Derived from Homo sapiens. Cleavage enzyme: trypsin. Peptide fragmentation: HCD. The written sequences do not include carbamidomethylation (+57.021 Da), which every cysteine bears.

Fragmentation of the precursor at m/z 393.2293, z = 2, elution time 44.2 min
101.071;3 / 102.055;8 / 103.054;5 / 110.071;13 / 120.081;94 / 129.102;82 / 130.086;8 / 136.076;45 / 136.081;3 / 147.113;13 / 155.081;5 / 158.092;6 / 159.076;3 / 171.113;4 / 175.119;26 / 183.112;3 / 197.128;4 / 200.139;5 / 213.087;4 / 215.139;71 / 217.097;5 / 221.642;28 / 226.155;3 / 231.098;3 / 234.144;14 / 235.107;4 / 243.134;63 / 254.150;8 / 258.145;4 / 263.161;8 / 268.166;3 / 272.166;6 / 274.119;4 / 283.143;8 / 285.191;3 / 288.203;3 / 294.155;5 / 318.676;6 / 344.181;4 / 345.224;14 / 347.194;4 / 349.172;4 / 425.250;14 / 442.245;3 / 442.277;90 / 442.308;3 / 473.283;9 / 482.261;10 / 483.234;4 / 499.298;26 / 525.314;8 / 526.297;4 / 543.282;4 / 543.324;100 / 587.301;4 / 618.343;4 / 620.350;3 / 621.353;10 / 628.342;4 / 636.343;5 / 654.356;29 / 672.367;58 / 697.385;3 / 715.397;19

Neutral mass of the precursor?
The expression (m/z − 1.00728) × 2 evaluates to 784.444 Da.

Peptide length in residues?
7 residues long.

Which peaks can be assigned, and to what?
175.119,y1
288.203,y2
345.224,y3
442.277,y4
221.642,y4^2+
543.324,y5
272.166,y5^2+
672.367,y6
243.134,b2
344.181,b3
158.092,y1-NH3
425.250,y4-NH3
525.314,y5-H2O
526.297,y5-NH3
263.161,y5-H2O^2+
654.356,y6-H2O
215.139,a2
155.081,int(PG)
171.113,int(GI)
213.087,int(ET-H2O)
231.098,int(ET)
268.166,int(PGI)
102.055,imm. E

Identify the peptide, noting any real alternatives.
IETPGIR
Assignment confidence: very high